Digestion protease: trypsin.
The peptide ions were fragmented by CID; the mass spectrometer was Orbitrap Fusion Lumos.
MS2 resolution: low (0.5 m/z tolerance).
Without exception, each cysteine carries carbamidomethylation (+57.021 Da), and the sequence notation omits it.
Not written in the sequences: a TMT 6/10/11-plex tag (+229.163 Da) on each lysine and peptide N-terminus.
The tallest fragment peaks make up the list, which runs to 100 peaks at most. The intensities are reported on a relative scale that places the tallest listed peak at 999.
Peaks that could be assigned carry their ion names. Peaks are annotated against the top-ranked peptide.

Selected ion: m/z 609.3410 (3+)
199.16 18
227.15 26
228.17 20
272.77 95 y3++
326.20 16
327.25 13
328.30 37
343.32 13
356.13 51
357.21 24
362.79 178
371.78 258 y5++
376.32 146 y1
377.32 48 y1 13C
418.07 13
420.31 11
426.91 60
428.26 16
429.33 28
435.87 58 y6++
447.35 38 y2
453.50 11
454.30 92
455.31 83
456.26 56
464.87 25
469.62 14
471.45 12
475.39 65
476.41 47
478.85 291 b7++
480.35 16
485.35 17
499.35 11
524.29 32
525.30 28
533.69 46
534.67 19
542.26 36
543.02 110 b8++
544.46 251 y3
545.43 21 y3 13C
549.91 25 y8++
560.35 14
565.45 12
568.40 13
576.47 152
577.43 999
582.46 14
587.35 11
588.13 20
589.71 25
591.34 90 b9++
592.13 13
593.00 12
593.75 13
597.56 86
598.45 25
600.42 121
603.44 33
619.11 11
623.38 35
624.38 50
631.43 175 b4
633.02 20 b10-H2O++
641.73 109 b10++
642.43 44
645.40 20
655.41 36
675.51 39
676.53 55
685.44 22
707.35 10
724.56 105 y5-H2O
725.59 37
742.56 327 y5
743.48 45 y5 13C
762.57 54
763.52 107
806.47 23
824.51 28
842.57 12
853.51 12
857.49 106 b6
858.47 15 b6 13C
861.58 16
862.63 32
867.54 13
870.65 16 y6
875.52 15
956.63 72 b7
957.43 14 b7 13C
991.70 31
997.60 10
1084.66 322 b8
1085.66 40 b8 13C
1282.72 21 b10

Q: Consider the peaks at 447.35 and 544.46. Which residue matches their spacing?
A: The gap comes to 97.11. The residue that fits is proline (P), residue mass 97.05.

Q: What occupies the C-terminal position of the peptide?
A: The residue is lysine (K).

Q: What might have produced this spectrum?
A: DQGTPEVQPTPAK
Assignment confidence: 0.99

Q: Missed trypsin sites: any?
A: None.